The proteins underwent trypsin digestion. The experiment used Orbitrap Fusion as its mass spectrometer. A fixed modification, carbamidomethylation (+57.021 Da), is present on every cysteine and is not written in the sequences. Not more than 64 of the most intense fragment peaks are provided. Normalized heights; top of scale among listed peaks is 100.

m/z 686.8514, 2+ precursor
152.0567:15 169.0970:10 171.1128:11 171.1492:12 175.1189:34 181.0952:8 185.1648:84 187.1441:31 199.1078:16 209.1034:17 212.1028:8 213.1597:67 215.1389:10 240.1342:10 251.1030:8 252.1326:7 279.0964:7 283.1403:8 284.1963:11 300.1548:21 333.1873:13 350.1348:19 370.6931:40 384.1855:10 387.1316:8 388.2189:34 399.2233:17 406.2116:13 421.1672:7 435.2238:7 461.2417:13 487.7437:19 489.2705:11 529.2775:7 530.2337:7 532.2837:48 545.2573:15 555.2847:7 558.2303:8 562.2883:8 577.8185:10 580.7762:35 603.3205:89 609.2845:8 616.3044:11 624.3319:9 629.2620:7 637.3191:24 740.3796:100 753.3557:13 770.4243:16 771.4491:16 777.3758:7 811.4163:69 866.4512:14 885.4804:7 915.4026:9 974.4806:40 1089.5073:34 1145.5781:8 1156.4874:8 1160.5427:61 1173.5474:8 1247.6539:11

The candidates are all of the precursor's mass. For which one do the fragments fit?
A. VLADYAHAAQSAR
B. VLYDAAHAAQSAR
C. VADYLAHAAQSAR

A fits best. The b and y ions that match come to 20 for A, 14 for B and 12 for C.

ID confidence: firm
Fragment ions: 175.1189 y1, 333.1873 y3, 461.2417 y4, 532.2837 y5, 603.3205 y6, 740.3796 y7, 370.6931 y7²⁺, 811.4163 y8, 406.2116 y8²⁺, 974.4806 y9, 487.7437 y9²⁺, 1089.5073 y10, 545.2573 y10²⁺, 1160.5427 y11, 580.7762 y11²⁺, 637.3191 y12²⁺, 213.1597 b2, 284.1963 b3, 399.2233 b4, 562.2883 b5, 185.1648 a2, 209.1034 AH internal, 251.1030 DY-CO internal, 279.0964 DY internal, 300.1548 LAD internal, 350.1348 ADY internal